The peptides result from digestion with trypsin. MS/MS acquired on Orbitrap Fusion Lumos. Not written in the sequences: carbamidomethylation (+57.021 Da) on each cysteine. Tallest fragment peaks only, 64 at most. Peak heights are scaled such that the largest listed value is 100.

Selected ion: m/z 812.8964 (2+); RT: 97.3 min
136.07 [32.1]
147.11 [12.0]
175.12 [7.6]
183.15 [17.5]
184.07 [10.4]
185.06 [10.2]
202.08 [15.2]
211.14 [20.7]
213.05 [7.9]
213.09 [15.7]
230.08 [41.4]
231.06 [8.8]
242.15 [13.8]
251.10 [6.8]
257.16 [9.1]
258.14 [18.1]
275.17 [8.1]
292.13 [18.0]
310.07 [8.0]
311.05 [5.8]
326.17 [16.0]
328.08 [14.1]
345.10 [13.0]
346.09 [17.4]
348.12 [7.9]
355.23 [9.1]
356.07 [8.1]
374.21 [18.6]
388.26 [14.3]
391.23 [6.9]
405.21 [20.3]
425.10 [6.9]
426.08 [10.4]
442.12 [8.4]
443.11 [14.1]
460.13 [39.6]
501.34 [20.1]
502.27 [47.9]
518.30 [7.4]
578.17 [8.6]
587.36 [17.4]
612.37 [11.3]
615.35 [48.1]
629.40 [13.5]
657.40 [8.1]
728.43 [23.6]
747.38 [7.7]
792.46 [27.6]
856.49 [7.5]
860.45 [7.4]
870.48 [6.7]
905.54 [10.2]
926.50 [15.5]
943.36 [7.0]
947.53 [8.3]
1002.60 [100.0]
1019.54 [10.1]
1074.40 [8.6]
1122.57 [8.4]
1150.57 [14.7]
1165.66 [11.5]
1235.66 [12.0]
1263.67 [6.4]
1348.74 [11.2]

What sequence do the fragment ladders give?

Neutral mass 1623.778 Da (precursor m/z 812.8964, 2+).

y-ion ladder, read starting at the C-terminus, from H2O plus a proton (19.018):
y1 147.11: +128.09 = K
y2 275.17: +128.06 = Q
y3 388.26: +113.09 = L/I
y4 501.34: +113.08 = L/I
y5 629.40: +128.06 = Q
y6 792.46: +163.06 = Y
y7 905.54: +113.08 = L/I
y8 1002.60: +97.06 = P
y9 1165.66: +163.06 = Y
What remains between the final y ion and the whole peptide (MH+)? 459.13 = an open gap

b series, reading in from the N-terminus, initial value a proton (1.007):
b2 230.08: +229.07 = a gap that could be D + N
b3 345.10: +115.02 = D
b4 460.13: +115.03 = D

Putting the steps together: {229.07}DDYPLYQLLQK. This is not a full sequence. L = Leu or Ile.

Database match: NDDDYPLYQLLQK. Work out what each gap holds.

ND weighs 229.070, for the gap of 229.07.
The peptide's calculated mass is 1623.778 Da.

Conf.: 99%
Fragment assignments:
147.11,y(1)
183.15,PL-28 internal
202.08,a(2)
211.14,PL internal
213.05,b(2)-17
230.08,b(2)
231.06,DD internal
242.15,QL internal
257.16,y(2)-18
258.14,y(2)-17
275.17,y(2)
292.13,YQ internal
328.08,b(3)-17
345.10,b(3)
346.09,DDD internal
355.23,QLL internal
374.21,YPL internal
388.26,y(3)
405.21,LYQ internal
442.12,b(4)-18
443.11,b(4)-17
460.13,b(4)
501.34,y(4)
502.27,PLYQ internal
518.30,LYQL internal
612.37,y(5)-17
615.35,PLYQL internal
629.40,y(5)
728.43,PLYQLL internal
792.46,y(6)
905.54,y(7)
1002.60,y(8)
1165.66,y(9)
1263.67,y(10)-17